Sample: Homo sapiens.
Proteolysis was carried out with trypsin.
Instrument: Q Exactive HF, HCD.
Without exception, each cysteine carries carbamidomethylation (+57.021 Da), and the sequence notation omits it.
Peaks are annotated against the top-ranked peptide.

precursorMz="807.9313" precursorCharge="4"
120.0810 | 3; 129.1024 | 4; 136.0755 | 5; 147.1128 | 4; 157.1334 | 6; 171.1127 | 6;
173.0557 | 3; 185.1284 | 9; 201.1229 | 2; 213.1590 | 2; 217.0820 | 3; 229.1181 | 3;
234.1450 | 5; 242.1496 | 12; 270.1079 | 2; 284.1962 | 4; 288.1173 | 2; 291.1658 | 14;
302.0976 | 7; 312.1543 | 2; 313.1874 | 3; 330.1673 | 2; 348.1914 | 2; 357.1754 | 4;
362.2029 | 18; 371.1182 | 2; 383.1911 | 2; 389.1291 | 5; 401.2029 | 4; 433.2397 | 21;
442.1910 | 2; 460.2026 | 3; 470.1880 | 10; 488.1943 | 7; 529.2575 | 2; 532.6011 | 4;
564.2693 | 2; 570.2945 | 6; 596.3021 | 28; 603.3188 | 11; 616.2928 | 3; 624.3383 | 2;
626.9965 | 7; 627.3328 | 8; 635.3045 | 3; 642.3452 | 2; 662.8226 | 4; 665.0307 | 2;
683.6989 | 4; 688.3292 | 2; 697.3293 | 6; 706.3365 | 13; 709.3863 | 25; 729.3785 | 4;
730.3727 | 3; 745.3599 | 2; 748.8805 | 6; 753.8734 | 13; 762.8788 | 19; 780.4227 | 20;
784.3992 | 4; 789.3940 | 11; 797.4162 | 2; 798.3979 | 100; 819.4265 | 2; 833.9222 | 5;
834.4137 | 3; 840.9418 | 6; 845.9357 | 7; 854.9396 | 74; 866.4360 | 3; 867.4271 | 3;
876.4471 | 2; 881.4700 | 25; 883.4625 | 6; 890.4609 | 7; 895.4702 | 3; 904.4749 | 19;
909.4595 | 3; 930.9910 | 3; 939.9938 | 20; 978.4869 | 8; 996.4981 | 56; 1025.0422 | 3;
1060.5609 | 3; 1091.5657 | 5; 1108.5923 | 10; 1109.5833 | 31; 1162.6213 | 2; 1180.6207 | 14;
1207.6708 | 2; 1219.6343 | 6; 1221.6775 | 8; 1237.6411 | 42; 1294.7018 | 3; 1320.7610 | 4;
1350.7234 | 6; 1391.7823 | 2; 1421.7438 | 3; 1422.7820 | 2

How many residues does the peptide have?
Residue count: 32.

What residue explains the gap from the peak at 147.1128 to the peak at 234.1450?
The gap equals 87.0322 and corresponds to serine (S), which has a residue mass of 87.0320.

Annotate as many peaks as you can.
{"147.11": "y1 +K", "234.15": "y2 +S", "291.17": "y3 +G", "362.20": "y4 +A", "433.24": "y5 +A", "596.30": "y6 +Y", "709.39": "y7 +L", "780.42": "y8 +A", "881.47": "y9 +T", "996.50": "y10 +D", "1109.58": "y11 +L", "1180.62": "y12 +A", "1237.64": "y13 +G", "1350.72": "y14 +L", "173.06": "b2 +N[+0.9840]G", "302.10": "b3 +E", "389.13": "b4 +S", "488.19": "b5 +V", "616.29": "b6 +K", "729.38": "b7 +L", "866.44": "b8 +H", "662.82": "b12++", "706.34": "b13++ +S", "762.88": "b14++ +L", "798.40": "b15++ +A", "532.60": "b15+++", "854.94": "b16++ +L", "570.29": "b16+++", "904.47": "b17++ +V", "603.32": "b17+++", "939.99": "b18++ +A", "627.00": "b18+++", "1025.04": "b20++ +LG", "683.70": "b20+++", "1060.56": "b21++ +A", "129.10": "y1-H2O", "978.49": "y10-H2O", "1091.57": "y11-H2O", "1219.63": "y13-H2O", "371.12": "b4-H2O", "470.19": "b5-H2O", "697.33": "b13-H2O++", "753.87": "b14-H2O++", "789.39": "b15-H2O++", "845.94": "b16-H2O++", "895.47": "b17-H2O++", "930.99": "b18-H2O++", "1108.59": "b22-NH3++", "460.20": "a5", "157.13": "LA-CO internal", "171.11": "VA internal", "185.13": "LA internal", "201.12": "SL internal", "213.16": "LV internal", "217.08": "ES internal", "229.12": "LD internal", "242.15": "ALG internal", "270.11": "DTA-H2O internal", "284.20": "ALV internal", "288.12": "DTA internal", "312.15": "LDT-H2O internal", "313.19": "ALGA internal", "330.17": "LDT internal", "348.19": "ALY internal", "357.18": "GALD internal", "401.20": "ALDT internal", "136.08": "immonium Y", "627.33": "b18+++ isotope"}

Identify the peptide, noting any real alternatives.
N[+0.9840]GESVKLHLETDSLALVALGALDTALYAAGSK
Reliability: 0.98

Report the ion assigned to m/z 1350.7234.
The identity of the m/z 1350.7234 peak is y14: the last 14 residues (LGALDTALYAAGSK), charge 1+.

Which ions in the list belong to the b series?
b2, b3, b4, b5, b6, b7, b8, b12, b13, b14, b15, b16, b17, b18, b20 and b21.

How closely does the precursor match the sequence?
The deviation from the calculated m/z of 807.9304 is +1.1 ppm.

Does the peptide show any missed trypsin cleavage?
1; cleavage was missed after K6.